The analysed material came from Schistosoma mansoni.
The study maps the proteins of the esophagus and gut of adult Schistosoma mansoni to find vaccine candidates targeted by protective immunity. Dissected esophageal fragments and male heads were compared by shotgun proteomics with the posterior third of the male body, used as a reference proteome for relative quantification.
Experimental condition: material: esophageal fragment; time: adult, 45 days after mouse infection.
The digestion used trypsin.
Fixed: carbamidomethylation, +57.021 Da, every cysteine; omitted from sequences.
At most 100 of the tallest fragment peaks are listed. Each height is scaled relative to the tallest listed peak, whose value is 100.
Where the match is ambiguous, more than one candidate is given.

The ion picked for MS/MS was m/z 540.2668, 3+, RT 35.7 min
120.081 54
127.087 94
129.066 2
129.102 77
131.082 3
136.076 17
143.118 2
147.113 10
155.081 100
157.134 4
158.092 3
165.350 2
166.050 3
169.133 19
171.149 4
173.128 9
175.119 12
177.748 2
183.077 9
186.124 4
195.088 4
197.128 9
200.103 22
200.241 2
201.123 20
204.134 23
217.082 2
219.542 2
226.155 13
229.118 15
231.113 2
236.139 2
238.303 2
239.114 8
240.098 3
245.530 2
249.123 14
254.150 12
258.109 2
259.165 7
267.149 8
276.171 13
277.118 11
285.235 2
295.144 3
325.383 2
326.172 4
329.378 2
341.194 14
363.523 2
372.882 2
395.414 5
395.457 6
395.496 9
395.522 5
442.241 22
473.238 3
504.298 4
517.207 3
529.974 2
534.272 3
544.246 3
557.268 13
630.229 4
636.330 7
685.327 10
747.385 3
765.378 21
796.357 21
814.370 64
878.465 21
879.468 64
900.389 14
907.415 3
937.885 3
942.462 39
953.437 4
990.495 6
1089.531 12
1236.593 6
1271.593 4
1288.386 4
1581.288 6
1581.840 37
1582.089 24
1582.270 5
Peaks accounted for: 147.11 y1 | 204.13 y2 | 341.19 y3 | 442.24 y4 | 557.27 y5 | 685.33 y6 | 814.37 y7 | 942.46 y8 | 1089.53 y9 | 1236.59 y10 | 155.08 b2 | 254.15 b3 | 129.10 y1-H2O | 186.12 y2-H2O | 796.36 y7-H2O | 236.14 b3-H2O | 127.09 a2 | 226.16 a3 | 169.13 internal PV-CO | 195.09 internal HG | 197.13 internal PV | 201.12 internal VE-CO | 217.08 internal DT | 229.12 internal VE | 239.11 internal TH | 240.10 internal EQ-H2O | 249.12 internal EF-CO | 258.11 internal EQ | 267.15 internal FF-CO | 276.17 internal FK | 277.12 internal EF | 295.14 internal FF | 326.17 internal PVE | 473.24 internal PVEF | 120.08 immonium F
Best candidate: GPVEFFKEQDTHGK
Reliability: 0.99
Could also be: n/a
Formula: C73H107N19O23
Calculated mass: 1617.7787 Da
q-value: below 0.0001
From protein: LTD domain-containing protein (A0A5K4FFR4)
Precursor neutral mass: 1617.779 Da